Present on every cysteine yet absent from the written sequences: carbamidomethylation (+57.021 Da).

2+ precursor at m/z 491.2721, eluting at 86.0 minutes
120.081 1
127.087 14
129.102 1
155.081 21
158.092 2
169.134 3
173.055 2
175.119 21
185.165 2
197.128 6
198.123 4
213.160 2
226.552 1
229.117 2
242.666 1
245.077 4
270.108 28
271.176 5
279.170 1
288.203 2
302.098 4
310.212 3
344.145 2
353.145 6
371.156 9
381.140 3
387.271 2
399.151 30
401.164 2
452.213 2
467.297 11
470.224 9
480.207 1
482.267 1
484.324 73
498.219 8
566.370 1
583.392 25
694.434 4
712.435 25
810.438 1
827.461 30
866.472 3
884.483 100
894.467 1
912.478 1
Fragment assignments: a2 at 127.09; b2 at 155.08; y1-17 at 158.09; VP-28 internal at 169.13; GD internal at 173.06; y1 at 175.12; VI-28 internal at 185.17; VP internal at 197.13; VI internal at 213.16; EV internal at 229.12; y4(2+) at 242.67; DE internal at 245.08; b3 at 270.11; y2-17 at 271.18; y2 at 288.20; GDE internal at 302.10; PVI internal at 310.21; DEV internal at 344.15; a4 at 371.16; b4-18 at 381.14; y3 at 387.27; b4 at 399.15; GDEV internal at 401.16; y4-17 at 467.30; a5 at 470.22; b5-18 at 480.21; p-18(2+) at 482.27; y4 at 484.32; b5 at 498.22; y5-17 at 566.37; y5 at 583.39; y6 at 712.44; y7-17 at 810.44; y7 at 827.46; y8-18 at 866.47; y8 at 884.48
Possible identities:
1. PGDEVPVIR	secure, 99%
Matched intensity: 95% | Backbone bonds with an ion: 8 of 8 | Protein's organism: Fervidobacterium pennivorans | Precursor neutral mass: 980.530 Da | Termini: one end was not made by the enzyme | Stretches of unproven order: none

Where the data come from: The sample is from Fervidobacterium pennivorans DSM 9078. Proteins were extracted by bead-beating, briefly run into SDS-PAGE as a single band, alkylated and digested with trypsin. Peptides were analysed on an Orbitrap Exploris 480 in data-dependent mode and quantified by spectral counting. Conditions of this sample: strain: DSM 9078; genome: CP003260. The proteins had been digested by trypsin. Spectra were acquired on Orbitrap Exploris 480.